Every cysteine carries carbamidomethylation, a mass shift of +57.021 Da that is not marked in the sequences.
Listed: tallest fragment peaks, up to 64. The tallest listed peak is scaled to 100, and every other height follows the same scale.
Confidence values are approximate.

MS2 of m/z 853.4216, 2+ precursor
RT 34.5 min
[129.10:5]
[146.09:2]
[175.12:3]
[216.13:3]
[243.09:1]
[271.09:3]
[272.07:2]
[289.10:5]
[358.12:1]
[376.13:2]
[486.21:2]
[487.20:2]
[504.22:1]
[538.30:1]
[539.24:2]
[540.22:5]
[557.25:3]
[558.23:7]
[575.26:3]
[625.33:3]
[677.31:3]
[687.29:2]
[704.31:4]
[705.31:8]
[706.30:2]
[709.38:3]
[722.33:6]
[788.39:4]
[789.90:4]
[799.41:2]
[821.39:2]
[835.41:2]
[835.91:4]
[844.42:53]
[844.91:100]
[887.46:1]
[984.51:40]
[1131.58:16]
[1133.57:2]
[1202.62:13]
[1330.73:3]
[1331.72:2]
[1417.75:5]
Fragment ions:
mz,ion
175.12,y1
538.30,y4
625.33,y5
788.39,y6
887.46,y7
984.51,y8
1131.58,y9
1202.62,y10
1417.75,y12
709.38,y12²⁺
289.10,b2
376.13,b3
504.22,b4
575.26,b5
722.33,b6
271.09,b2-H2O
272.07,b2-NH3
358.12,b3-H2O
486.21,b4-H2O
487.20,b4-NH3
557.25,b5-H2O
558.23,b5-NH3
704.31,b6-H2O
705.31,b6-NH3
844.42,precursor-H2O²⁺
844.91,precursor-NH3²⁺
216.13,internal SK
Call: QCSKAFPVYSSYLR, 0.99
Chemical formula: C77H116N20O22S
Precursor error: -0.4 ppm
Measured neutral mass: 1704.829 Da
Residues the ladder does not order: Q1-C2, S11-L13

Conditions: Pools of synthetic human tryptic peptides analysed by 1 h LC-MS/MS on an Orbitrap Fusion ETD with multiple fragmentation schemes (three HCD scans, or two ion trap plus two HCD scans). Conditions of this sample: run type: standard. The experiment used HCD for fragmentation. The sample consists of synthetic peptides.